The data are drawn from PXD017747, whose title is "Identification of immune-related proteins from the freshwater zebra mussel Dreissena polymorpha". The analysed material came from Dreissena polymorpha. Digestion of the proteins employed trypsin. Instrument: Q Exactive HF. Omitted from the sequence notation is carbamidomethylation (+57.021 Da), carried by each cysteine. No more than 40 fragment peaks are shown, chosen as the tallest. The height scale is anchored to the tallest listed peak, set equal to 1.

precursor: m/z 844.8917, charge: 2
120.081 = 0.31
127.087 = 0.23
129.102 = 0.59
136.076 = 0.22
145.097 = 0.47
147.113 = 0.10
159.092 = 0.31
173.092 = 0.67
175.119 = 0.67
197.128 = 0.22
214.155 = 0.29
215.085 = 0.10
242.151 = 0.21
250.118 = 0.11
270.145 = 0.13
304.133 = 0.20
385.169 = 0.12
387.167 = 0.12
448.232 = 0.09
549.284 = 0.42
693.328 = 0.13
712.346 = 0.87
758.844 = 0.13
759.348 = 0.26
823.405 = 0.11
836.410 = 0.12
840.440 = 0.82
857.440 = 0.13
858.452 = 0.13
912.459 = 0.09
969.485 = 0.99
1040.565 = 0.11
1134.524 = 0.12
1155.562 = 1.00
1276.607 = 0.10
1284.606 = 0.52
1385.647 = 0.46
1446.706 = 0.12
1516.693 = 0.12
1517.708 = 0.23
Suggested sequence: TAMTEWEKYTCLR
Chance of being right: 0.99
Other contenders: nothing close
Chemical formula: C73H113N19O23S2
Calculated mass: 1687.7698 Da
Matched intensity: 69%
Order not fixed by the main ion series: T1-A2, C11-L12
Interpreted peaks: 136.076 Y immonium; 145.097 a(2); 159.092 W immonium; 173.092 b(2); 175.119 y(1); 304.133 b(3); 387.167 b(4)-H2O; 448.232 y(3); 549.284 y(4); 693.328 y(10)^2; 712.346 y(5); 758.844 y(11)^2; 823.405 y(6)-NH3; 840.440 y(6); 969.485 y(7); 1155.562 y(8); 1284.606 y(9); 1385.647 y(10); 1516.693 y(11)